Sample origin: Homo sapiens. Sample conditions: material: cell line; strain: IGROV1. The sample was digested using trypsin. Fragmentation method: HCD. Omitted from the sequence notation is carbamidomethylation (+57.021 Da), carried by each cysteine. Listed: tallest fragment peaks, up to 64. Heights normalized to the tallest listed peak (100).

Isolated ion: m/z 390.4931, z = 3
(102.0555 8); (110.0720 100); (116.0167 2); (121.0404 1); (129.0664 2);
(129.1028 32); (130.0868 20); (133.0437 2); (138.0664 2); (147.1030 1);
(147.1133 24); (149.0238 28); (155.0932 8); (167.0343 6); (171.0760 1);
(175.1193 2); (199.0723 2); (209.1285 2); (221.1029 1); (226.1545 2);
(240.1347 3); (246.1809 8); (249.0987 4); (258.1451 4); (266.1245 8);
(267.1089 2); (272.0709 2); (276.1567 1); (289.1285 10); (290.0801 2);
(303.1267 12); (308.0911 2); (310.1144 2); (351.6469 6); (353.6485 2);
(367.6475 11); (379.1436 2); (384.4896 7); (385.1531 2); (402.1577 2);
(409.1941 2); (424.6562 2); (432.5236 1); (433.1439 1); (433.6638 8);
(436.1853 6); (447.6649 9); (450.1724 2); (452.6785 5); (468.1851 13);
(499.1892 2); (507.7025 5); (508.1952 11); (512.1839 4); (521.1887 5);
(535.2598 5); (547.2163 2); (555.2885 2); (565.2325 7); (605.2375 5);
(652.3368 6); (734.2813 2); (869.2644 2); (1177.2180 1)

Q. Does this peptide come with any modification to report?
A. Nope.

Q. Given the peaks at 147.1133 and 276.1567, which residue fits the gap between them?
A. gap=129.0434; residue=glutamate (E); residue mass=129.0426

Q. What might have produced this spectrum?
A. HQSDHECEK
Chance of being right: 99%

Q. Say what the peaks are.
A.
147.11	y(1)
276.16	y(2)
436.19	y(3)
565.23	y(4)
351.65	y(5)++
452.68	y(7)++
266.12	b(2)
468.19	b(4)
605.24	b(5)
303.13	b(5)++
734.28	b(6)
367.65	b(6)++
447.66	b(7)++
512.18	b(8)++
129.10	y(1)-H2O
130.09	y(1)-NH3
258.15	y(2)-H2O
547.22	y(4)-H2O
507.70	y(8)-H2O++
508.20	y(8)-NH3++
249.10	b(2)-NH3
450.17	b(4)-H2O
384.49	p-H2O+++
267.11	int. HE
272.07	int. EC-H2O
290.08	int. EC
102.06	E immonium
110.07	H immonium
133.04	C(cam) immonium

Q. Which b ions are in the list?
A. b2, b4, b5, b6, b7 and b8.

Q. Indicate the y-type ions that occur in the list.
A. y1, y2, y3, y4, y5 and y7.